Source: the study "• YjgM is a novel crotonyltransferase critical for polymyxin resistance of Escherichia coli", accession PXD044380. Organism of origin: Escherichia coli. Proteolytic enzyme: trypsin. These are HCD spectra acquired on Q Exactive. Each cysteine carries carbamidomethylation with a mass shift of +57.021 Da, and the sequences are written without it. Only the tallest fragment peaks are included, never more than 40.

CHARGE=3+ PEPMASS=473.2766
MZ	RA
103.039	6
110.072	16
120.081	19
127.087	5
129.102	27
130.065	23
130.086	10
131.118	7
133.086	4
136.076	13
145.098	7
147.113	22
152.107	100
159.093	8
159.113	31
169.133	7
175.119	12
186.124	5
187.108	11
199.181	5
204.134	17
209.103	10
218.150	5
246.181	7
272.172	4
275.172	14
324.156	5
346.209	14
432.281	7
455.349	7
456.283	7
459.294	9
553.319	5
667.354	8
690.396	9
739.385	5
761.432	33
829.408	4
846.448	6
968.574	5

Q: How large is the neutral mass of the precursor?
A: Subtract 1.00728 from the m/z and multiply the result by 3: 1416.808 Da.

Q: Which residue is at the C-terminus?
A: Lysine (K)

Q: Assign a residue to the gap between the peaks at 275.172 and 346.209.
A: The observed gap, 71.037, agrees with the residue mass of alanine (A), 71.037.

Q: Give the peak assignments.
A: 110.072 H immonium | 129.102 y1-H2O | 130.086 y1-NH3 | 147.113 y1 | 186.124 y2-H2O | 187.108 y2-NH3 | 204.134 y2 | 275.172 y3 | 346.209 y4 | 459.294 y5 | 553.319 y10++ | 846.448 b7 | 968.574 y9

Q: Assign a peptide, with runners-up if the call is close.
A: LQAHAEK(cr)LLAAGK (prob. 99%)

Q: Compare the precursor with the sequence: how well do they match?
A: Computed m/z 473.2769, giving -0.7 ppm error.

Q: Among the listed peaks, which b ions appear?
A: b7.